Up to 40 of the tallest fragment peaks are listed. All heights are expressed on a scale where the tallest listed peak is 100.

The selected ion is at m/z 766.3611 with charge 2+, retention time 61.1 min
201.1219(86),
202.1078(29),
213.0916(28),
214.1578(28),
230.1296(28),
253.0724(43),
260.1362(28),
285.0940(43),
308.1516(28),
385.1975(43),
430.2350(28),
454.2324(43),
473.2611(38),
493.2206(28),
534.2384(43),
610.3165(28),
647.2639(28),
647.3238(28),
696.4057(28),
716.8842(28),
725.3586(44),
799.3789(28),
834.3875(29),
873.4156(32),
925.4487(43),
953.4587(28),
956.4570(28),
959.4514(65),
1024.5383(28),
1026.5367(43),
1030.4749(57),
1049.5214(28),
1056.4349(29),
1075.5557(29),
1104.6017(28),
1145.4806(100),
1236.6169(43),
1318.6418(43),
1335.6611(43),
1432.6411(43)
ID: VTWDASFGDVSGYK
How sure: 0.90
Mods: none | Chemical formula: C70H98N16O23 | Error: +5.6 ppm | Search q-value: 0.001 | Order not fixed by the main ion series: W3-D4, S6-F7, G8-V10, S11-K14
Annotation: 201.1219 [b2], 959.4514 [y9], 1030.4749 [y10], 725.3586 [y7], 454.2324 [y4], 1432.6411 [y13]

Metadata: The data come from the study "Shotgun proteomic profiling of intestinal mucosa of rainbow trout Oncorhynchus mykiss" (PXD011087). This one is from Oncorhynchus mykiss. The sample: material: posterior intestinal mucosa; treatment: mock exposure (sterile tryptic soya broth); time: 3 days post exposure; extract: FASP tryptic digest. Protein digestion was performed with trypsin. Instrument of acquisition: TripleTOF 5600.